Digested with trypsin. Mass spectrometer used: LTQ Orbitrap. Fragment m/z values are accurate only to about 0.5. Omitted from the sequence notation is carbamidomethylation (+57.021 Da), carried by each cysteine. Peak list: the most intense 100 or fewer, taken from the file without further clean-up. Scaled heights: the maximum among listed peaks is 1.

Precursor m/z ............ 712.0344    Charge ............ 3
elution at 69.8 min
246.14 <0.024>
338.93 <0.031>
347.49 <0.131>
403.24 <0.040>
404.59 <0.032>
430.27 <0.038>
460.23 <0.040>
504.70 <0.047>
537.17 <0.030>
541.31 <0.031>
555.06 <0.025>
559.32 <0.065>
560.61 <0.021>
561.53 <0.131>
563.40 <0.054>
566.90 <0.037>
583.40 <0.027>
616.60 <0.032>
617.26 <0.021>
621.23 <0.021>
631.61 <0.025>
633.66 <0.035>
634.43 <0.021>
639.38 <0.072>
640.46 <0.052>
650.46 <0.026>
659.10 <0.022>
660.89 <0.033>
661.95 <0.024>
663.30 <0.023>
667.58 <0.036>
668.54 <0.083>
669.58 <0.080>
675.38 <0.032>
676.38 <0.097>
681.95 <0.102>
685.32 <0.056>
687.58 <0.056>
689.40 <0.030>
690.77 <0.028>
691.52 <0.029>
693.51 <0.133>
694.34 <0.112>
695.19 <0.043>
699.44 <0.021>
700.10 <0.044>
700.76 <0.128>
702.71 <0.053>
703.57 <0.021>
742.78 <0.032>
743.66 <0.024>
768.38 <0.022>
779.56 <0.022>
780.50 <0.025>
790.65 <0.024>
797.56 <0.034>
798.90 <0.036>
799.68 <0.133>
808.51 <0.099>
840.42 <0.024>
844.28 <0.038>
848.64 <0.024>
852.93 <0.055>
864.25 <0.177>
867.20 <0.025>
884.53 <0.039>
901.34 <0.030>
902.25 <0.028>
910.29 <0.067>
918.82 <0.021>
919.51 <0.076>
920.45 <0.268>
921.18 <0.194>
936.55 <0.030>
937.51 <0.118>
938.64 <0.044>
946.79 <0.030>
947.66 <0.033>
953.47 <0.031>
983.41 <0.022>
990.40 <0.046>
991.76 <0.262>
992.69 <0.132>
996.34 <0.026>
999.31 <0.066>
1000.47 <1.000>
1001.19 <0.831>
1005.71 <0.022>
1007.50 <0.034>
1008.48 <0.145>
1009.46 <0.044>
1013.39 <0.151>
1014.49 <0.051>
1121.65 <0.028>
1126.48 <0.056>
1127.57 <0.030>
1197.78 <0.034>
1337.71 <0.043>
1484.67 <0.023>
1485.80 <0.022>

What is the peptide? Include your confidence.
K[Label:13C(6)]CLELFSELAEDK[Label:13C(6)]ENYK[Label:13C(6)]
Estimated confidence: 99%

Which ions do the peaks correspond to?
ion	m/z
y5²⁺	347.49
y3	430.27
b4	537.17
y4-H2O	541.31
y4	559.32
y9²⁺	561.53
b5	650.46
y5-H2O	675.38
y5-NH3	676.38
y5	693.51
b6	797.56
y13²⁺	799.68
y6	808.51
y14²⁺	864.25
b7	884.53
y7-H2O	919.51
y15²⁺ or y7-NH3	920.45
y7	937.51
y7 iso1	938.64
b16²⁺ or y16-H2O²⁺	991.76
y16²⁺	1000.47
y8	1008.48
y8 iso1	1009.46
b8	1013.39
b8 iso1	1014.49
y9	1121.65
b9	1126.48
b9 iso1	1127.57
b10	1197.78
y11	1337.71
y12	1484.67
y12 iso1	1485.80

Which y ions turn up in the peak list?
y3, y4, y5, y6, y7, y8, y9, y11, y12, y13, y14 and y16.

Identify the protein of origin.
Heat shock protein HSP 90-beta (Hsp90ab1, P11499), residues 411 to 427.